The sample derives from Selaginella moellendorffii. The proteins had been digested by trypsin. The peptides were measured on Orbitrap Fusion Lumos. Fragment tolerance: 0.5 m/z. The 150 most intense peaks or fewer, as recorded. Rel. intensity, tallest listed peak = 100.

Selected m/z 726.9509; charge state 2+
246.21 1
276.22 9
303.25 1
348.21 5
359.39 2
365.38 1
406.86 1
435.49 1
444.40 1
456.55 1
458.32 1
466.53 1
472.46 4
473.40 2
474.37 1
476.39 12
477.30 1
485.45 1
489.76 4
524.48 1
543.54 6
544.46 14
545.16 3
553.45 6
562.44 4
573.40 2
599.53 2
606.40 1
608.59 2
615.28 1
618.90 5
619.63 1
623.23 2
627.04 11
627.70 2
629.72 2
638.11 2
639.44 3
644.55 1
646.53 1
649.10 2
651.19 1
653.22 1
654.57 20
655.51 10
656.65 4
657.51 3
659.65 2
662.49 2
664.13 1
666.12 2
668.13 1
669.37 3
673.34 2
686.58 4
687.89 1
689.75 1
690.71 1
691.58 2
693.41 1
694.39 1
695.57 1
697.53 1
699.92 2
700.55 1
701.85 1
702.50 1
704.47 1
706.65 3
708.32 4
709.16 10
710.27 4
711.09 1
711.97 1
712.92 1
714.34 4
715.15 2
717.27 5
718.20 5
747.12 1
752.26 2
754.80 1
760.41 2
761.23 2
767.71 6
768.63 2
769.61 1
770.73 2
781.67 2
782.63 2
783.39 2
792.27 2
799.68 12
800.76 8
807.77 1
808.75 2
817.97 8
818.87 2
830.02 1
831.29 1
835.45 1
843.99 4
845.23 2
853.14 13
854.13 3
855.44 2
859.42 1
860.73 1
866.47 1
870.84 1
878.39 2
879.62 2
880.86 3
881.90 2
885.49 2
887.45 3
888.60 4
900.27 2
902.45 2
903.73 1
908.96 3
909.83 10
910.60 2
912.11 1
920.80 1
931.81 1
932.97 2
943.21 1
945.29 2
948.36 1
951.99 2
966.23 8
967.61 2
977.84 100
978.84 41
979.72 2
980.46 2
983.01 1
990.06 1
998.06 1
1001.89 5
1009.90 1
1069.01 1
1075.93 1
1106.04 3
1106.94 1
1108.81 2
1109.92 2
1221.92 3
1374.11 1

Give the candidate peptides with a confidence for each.
SLFQPLLPIVLGR (0.99)

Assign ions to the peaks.
  654.57 y6
  767.71 y7
  880.86 y8
  977.84 y9
  627.04 y11^2
  348.21 b3
  476.39 b4
  573.40 b5
  686.58 b6
  799.68 b7
  1108.81 b10
  1221.92 b11
  718.20 parent-18^2
  477.30 b4 M+1
  655.51 y6 M+1
  768.63 y7 M+1
  800.76 b7 M+1
  881.90 y8 M+1
  978.84 y9 M+1
  1109.92 b10 M+1

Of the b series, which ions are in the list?
b3, b4, b5, b6, b7, b10 and b11.

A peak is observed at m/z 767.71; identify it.
m/z 767.71 = y7; the last 7 residues (LPIVLGR), charge 1+.

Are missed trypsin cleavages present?
No.

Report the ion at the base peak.
m/z 977.84 represents y9, namely the last 9 residues (PLLPIVLGR), charge 1+.